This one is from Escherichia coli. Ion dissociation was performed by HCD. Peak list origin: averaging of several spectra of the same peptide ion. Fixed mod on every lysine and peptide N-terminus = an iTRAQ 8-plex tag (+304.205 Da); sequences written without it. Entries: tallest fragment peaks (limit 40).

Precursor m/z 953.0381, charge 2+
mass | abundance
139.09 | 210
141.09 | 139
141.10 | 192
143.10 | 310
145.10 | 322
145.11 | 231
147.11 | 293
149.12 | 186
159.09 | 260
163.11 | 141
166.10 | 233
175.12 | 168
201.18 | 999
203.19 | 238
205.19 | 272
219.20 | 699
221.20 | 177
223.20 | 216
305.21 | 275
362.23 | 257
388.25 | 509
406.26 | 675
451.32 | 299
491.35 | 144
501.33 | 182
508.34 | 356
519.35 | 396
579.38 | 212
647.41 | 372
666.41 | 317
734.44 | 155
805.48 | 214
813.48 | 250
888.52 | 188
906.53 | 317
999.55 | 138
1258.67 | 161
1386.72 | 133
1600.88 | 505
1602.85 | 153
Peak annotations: 451.32 -> y(1), 508.34 -> y(2), 579.38 -> y(3), 666.41 -> y(4), 813.48 -> y(5), 999.55 -> y(6), 1258.67 -> y(9), 406.26 -> b(1), 519.35 -> b(2), 647.41 -> b(3), 734.44 -> b(4), 805.48 -> b(5), 906.53 -> b(6), 501.33 -> b(2)-H2O, 888.52 -> b(6)-H2O, 491.35 -> a(2), 159.09 -> immonium W, 305.21 -> cleaved tag
Proposed peptides:
#1 TIQSATWFSAGK (confidence 99%)
Mods: only the fixed ones; Elemental formula: C73[13C]14H137N21[15N]2O24; Bond coverage: 11 of 11